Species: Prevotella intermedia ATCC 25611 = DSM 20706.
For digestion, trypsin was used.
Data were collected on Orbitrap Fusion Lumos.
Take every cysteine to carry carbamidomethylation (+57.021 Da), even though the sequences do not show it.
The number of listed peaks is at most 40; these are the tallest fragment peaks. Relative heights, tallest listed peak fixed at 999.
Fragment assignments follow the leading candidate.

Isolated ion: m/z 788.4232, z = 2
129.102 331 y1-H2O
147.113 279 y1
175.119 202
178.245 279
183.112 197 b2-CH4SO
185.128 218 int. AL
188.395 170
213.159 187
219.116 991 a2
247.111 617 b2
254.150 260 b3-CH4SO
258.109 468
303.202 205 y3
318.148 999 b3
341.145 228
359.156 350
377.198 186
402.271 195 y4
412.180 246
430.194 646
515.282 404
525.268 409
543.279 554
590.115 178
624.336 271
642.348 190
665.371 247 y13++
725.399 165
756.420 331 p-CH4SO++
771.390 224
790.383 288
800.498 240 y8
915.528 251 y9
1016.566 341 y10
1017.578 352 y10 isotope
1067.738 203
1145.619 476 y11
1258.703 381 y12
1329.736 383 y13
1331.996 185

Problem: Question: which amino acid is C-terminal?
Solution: Lysine, symbol K.

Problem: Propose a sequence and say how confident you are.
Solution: {"M(ox)VALETDGNKVVGVK": "near certain, 99%"}

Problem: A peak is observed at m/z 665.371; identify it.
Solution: m/z 665.371 = y13++; the last 13 residues (ALETDGNKVVGVK), charge 2+.

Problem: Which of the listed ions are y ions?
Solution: y1, y3, y4, y8, y9, y10, y11, y12 and y13.